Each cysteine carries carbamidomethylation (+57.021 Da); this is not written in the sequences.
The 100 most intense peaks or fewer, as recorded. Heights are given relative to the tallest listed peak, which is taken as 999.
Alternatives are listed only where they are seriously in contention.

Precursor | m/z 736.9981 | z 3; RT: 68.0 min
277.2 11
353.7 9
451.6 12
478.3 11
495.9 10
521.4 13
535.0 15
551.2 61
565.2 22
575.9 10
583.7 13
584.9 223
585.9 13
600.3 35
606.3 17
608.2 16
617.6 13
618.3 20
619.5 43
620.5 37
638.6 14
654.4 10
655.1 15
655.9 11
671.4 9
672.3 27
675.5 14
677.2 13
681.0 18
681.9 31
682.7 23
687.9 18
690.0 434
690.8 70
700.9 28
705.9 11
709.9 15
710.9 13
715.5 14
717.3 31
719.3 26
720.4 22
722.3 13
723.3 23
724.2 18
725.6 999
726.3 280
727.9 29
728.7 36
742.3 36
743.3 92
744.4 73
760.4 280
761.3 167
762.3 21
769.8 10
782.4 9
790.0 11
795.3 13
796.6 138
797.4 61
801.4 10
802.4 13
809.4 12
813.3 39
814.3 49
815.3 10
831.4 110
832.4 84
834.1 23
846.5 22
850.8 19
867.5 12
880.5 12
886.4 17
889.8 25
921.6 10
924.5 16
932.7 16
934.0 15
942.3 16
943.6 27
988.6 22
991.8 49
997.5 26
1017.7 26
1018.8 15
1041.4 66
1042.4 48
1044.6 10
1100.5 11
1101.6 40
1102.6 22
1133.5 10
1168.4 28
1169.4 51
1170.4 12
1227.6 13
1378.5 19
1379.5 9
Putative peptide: NTESSVAAAPLPEGYNDGCTR
Posterior probability: 0.99
Mods: only the fixed ones
Formula: C90H141N27O36S
Theoretical neutral mass: 2207.9753 Da
Precursor mass error: -1.3 ppm
Explained intensity: 58%
Bonds covered: 5 of 20
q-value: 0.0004
Neutral mass: 2207.972 Da
Peaks accounted for:
584.9 → y(10)^2+
600.3 → b(6)-18
672.3 → b(7)-17
690.0 → y(12)^2+
725.6 → y(13)^2+
742.3 → b(8)-18
743.3 → b(8)-17
760.4 → b(8)
761.3 → b(8) M+1
796.6 → y(15)^2+
813.3 → b(9)-18
814.3 → b(9)-17
815.3 → b(9)-17 M+1
831.4 → b(9)
997.5 → y(19)^2+
1041.4 → b(11)
1042.4 → b(11) M+1
1168.4 → y(10)

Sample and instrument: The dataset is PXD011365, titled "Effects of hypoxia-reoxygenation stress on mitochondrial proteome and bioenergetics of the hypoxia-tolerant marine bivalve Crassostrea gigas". Taxonomy: Magallana gigas. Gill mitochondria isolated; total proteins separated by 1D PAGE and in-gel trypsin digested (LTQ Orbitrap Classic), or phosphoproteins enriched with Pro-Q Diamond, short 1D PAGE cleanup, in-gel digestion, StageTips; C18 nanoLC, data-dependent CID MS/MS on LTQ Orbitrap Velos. Recorded for this sample: material: gill mitochondria; extract: phosphoprotein-enriched mitochondrial proteins. The digest was prepared with trypsin. Fragmentation used: CID. MS2 resolution: low (0.5 m/z tolerance).